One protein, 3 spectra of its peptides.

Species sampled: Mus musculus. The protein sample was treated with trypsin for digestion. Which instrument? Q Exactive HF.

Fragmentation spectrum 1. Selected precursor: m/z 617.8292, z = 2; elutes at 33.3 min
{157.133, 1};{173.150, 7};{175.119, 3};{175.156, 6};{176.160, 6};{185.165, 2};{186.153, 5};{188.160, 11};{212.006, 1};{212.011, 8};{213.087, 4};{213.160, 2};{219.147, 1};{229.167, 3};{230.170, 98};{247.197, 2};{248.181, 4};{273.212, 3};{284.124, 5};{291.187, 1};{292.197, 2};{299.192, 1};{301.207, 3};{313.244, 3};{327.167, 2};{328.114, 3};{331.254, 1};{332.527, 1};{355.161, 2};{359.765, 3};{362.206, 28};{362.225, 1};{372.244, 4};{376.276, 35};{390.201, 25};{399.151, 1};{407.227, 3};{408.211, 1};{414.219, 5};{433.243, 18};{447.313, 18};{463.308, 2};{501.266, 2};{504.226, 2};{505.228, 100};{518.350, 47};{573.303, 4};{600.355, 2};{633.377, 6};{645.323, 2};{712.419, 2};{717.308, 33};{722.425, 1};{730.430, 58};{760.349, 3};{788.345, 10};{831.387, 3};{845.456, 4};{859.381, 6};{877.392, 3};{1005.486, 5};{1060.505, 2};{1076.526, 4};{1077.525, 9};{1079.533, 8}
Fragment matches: 376.276 (y1+ +K[TMT6plex]), 447.313 (y2+ +A), 518.350 (y3+ +A), 633.377 (y4+ +D), 730.430 (y5+ +P), 845.456 (y6+ +D), 390.201 (b1+ +[TMT6plex]-C[Carbamidomethyl]), 505.228 (b2+ +D), 717.308 (b4+ +PD), 788.345 (b5+ +A), 859.381 (b6+ +A), 712.419 (y5-H2O+), 362.206 (a1+), 760.349 (a5+), 831.387 (a6+), 213.087 (internal-DP), 284.124 (internal-PDA), 328.114 (internal-DPD), 355.161 (internal-PDAA), 399.151 (internal-DPDA), 230.170 (tag ion)
Potential peptides:
* [TMT6plex]-C[Carbamidomethyl]DPDAAK[TMT6plex] [0.99]

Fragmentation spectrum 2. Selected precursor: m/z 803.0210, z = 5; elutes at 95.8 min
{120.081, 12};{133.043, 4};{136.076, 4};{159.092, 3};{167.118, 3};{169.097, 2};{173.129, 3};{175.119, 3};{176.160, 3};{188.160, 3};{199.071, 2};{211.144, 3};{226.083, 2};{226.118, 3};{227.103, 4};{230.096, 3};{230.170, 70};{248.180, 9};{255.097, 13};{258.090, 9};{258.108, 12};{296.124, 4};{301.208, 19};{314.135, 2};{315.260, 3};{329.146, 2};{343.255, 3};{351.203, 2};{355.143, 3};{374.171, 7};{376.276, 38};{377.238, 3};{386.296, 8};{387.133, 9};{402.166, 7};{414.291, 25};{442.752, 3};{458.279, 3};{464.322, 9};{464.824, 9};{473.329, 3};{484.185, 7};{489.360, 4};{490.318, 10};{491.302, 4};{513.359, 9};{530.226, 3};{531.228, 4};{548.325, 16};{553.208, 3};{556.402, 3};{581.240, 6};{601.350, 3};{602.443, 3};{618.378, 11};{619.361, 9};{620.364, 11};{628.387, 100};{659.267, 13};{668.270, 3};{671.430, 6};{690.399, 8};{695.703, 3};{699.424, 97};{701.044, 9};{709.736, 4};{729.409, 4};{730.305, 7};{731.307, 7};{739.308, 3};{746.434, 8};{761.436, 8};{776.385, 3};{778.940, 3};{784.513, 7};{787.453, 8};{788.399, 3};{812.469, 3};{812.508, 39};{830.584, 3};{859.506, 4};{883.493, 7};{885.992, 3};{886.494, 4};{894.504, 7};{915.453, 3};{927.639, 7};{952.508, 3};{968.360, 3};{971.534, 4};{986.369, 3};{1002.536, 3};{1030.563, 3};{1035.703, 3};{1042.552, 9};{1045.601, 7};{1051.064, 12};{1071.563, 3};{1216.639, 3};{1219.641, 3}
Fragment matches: 490.318 (y2+ +K[TMT6plex]N), 618.378 (y3+ +Q), 746.434 (y4+ +Q), 883.493 (y5+ +H), 1030.563 (y6+ +F), 1216.639 (y7+ +W), 787.453 (y8++ +K[TMT6plex]), 894.504 (y10++ +VD), 1002.536 (y12++ +TD), 1051.064 (y13++ +P), 701.044 (y13+++), 301.208 (b1+ +[TMT6plex]-A), 414.291 (b2+ +I), 513.359 (b3+ +V), 628.387 (b4+ +D), 699.424 (b5+ +A), 812.508 (b6+ +L), 601.350 (y3-NH3+), 729.409 (y4-NH3+), 778.940 (y8-NH3++), 885.992 (y10-NH3++), 1042.552 (y13-NH3++), 386.296 (a2+), 671.430 (a5+), 784.513 (a6+), 211.144 (internal-LP), 230.096 (internal-PC[Carbamidomethyl]-CO), 258.090 (internal-PC[Carbamidomethyl]), 296.124 (internal-PTD-H2O), 314.135 (internal-PTD), 355.143 (internal-PPC[Carbamidomethyl]), 387.133 (internal-PC[Carbamidomethyl]E), 484.185 (internal-PPC[Carbamidomethyl]E), 581.240 (internal-PPPC[Carbamidomethyl]E), 668.270 (internal-PPPC[Carbamidomethyl]ES), 120.081 (imm. F), 133.043 (imm. C(cam)), 159.092 (imm. W), 230.170 (tag ion), 886.494 (y10-NH3++ 13C)
Potential peptides:
* [TMT6plex]-AIVDALPPPC[Carbamidomethyl]ESAC[Carbamidomethyl]SLPTDVDK[TMT6plex]WFHQQK[TMT6plex]N [0.99]

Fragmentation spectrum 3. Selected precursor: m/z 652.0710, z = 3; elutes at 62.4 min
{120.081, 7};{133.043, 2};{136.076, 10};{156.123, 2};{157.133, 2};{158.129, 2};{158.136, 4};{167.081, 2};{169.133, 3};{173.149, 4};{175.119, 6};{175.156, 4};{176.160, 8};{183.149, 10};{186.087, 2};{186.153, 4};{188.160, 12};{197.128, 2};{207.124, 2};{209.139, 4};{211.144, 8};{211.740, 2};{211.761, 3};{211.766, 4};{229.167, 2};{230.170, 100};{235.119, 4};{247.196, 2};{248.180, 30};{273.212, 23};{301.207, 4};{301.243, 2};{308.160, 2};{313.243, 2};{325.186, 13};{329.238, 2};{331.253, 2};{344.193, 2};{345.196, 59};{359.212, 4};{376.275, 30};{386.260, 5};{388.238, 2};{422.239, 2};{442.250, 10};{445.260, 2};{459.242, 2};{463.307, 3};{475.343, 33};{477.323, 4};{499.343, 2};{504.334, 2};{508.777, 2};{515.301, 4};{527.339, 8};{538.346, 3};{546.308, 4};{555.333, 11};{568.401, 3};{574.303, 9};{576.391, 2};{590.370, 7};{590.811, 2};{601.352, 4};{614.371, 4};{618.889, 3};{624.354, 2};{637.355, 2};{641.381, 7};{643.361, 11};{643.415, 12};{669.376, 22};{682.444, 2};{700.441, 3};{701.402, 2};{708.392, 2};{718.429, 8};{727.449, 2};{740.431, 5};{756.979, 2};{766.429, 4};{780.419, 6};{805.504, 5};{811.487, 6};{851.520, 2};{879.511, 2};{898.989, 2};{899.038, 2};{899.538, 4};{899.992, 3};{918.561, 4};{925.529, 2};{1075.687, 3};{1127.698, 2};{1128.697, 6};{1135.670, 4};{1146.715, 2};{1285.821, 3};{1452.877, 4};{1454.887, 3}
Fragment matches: 376.275 (y1+ +K[TMT6plex]), 475.343 (y2+ +V), 590.370 (y3+ +D), 718.429 (y4+ +Q), 1075.687 (y5+ +K[TMT6plex]), 538.346 (y5++), 1285.821 (y7+ +PI), 643.415 (y7++), 700.441 (y8++ +N), 756.979 (y9++ +L), 805.504 (y10++ +P), 345.196 (b1+ +[TMT6plex]-D), 442.250 (b2+ +P), 555.333 (b3+ +L), 669.376 (b4+ +N), 766.429 (b5+ +P), 879.511 (b6+ +I), 618.889 (b7++ +K[TMT6plex]), 740.431 (b9++ +QD), 701.402 (y4-NH3+), 527.339 (a3+), 641.381 (a4+), 851.520 (a6+), 325.186 (internal-PLN), 422.239 (internal-PLNP), 568.401 (internal-PIK[TMT6plex]), 601.352 (internal-K[TMT6plex]QD), 682.444 (internal-NPIK[TMT6plex]), 811.487 (internal-PIK[TMT6plex]QD), 230.170 (tag ion)
Potential peptides:
* [TMT6plex]-DPLNPIK[TMT6plex]QDVK[TMT6plex] [0.99]

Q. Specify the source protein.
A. Inorganic pyrophosphatase (Ppa1, Q9D819).

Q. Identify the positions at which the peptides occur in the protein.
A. DPLNPIKQDVK (64-74), CDPDAAK (254-260), AIVDALPPPCESACSLPTDVDKWFHQQKN (261-289).

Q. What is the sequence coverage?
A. Out of 289 residues, 47; that is 16%.